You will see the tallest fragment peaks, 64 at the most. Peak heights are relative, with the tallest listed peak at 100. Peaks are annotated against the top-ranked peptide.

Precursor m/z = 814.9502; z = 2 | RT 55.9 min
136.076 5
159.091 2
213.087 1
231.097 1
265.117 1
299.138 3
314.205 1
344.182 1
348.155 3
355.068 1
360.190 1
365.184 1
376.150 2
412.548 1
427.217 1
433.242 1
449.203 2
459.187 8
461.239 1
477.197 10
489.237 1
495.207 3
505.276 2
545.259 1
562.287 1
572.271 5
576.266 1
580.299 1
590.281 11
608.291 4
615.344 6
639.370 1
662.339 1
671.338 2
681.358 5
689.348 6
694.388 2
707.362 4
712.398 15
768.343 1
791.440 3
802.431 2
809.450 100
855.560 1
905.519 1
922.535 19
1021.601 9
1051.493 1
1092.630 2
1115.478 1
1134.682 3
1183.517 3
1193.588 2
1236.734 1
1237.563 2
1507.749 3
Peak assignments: y8 at 809.45, y9 at 922.54, y7 at 712.40, b5-H2O at 590.28, b4-H2O at 477.20, y10 at 1021.60, y6 at 615.34, b6-H2O at 689.35, imm. Y at 136.08, b6 at 707.36, b5 at 608.29, b4 at 495.21, y11 at 1134.68, y8-H2O at 791.44, b3-H2O at 376.15, y7-H2O at 694.39, b7-H2O at 802.43, internal PPPNV at 505.28, b2-H2O at 213.09, a5 at 580.30, internal TIV at 314.21, b2 at 231.10, internal TY at 265.12
Candidate: ETYTIVIPPPNVTGK
Confidence: 99%
Could also be: none
Intensity explained: 76%; Backbone bonds with an ion: 7 of 14; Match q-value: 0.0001; Precursor neutral mass: 1627.886 Da; Stretches of unproven order: E1-T2, Y3-T4, P10-K15

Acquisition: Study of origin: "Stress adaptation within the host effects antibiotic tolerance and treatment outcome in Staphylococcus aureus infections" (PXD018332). Sample source (organism): Staphylococcus aureus. Sample conditions: extract: insoluble protein fraction, trypsin digest. Proteins were subjected to digestion with trypsin. Instrument of acquisition: Q Exactive.